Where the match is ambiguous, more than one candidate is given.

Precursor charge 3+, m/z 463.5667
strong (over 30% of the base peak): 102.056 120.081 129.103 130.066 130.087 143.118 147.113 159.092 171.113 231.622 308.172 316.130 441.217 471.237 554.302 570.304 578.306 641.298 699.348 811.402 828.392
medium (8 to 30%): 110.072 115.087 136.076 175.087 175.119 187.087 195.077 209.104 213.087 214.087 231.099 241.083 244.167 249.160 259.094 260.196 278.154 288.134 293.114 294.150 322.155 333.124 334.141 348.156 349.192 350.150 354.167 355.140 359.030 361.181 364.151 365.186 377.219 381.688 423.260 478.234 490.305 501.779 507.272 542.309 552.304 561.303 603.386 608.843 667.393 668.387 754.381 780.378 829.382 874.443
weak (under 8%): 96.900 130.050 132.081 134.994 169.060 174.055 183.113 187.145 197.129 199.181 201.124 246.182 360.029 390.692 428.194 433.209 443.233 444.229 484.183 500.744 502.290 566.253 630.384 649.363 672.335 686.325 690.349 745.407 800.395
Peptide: AHVYVEEVPW(+31.99)K
Estimated confidence: 90%
Chemical formula: C65H93N15O19
Share of listed intensity explained: 33%
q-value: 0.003
Source protein: Uricase (Uox, P25688)
Protein positions: 108-118
Species: Mus musculus
What each peak is:
147.11	y1
365.19	y2
231.62	y3²⁺
561.30	y4
690.35	y5
361.18	y8³⁺
209.10	b2
308.17	b3
471.24	b4
570.30	b5
699.35	b6
828.39	b7
129.10	y1-H2O
130.09	y1-NH3
348.16	y2-NH3
444.23	y3-H2O
672.34	y5-H2O
542.31	a5
800.40	a7
102.06	imm. E
110.07	imm. H
136.08	imm. Y
159.09	imm. W

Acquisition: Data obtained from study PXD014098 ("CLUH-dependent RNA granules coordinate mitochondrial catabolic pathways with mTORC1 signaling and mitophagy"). Sample source (organism): Mus musculus. Recorded for this sample: material: primary hepatocytes; genotype: liver-specific Cluh knockout. Proteins were cut into peptides with trypsin. Peptides were fragmented with HCD and the spectra were recorded on Q Exactive.